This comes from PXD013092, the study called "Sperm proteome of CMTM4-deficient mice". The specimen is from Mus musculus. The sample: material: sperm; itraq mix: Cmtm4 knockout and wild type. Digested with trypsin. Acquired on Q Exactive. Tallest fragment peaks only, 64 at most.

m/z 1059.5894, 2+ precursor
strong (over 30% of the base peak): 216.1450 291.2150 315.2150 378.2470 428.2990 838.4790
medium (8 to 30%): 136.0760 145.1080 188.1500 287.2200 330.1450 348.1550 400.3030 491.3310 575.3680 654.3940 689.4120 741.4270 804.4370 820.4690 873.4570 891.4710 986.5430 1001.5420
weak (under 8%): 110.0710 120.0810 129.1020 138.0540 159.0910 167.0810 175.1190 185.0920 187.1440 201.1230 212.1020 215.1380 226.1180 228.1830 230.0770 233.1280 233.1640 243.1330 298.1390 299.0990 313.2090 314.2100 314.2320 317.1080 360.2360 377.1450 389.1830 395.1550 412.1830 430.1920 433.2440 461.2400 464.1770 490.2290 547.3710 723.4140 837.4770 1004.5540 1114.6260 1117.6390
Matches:
* [iTRAQ4plex]-AVIFNDSLLYPSYLSK[iTRAQ4plex], probability 99%
Share of listed intensity explained: 90%
Bond coverage: 15 of 15
From protein: Transmembrane epididymal protein 1A (Teddm1a, Q810U2)
Taxon: Mus musculus
Observed mass: 2117.164 Da
Order not fixed by the main ion series: none
Annotation:
* 315.2150 = b2
* 838.4790 = y6
* 428.2990 = b3
* 378.2470 = y2
* 216.1450 = b1
* 291.2150 = y1
* 491.3310 = y3
* 1001.5420 = y7
* 287.2200 = a2
* 804.4370 = b6
* 145.1080 = tag ion
* 891.4710 = b7
* 400.3030 = a3
* 654.3940 = y4
* 575.3680 = b4
* 348.1550 = YPS internal
* 136.0760 = immonium Y
* 188.1500 = a1
* 873.4570 = b7-H2O
* 330.1450 = YPS-H2O internal
* 741.4270 = y5
* 986.5430 = b8-H2O
* 689.4120 = b5
* 820.4690 = y6-H2O
* 1004.5540 = b8
* 299.0990 = NDS-H2O internal
* 185.0920 = PS internal
* 547.3710 = a4
* 120.0810 = immonium F
* 201.1230 = SL internal
* 461.2400 = LYPS internal
* 1114.6260 = y8
* 314.2100 = SLL internal
* 377.1450 = FND internal
* 430.1920 = NDSL internal
* 167.0810 = PS-H2O internal
* 230.0770 = ND internal
* 360.2360 = y2-H2O
* 1117.6390 = b9
* 317.1080 = NDS internal
* 490.2290 = IFND internal
* 723.4140 = y5-H2O
* 464.1770 = FNDS internal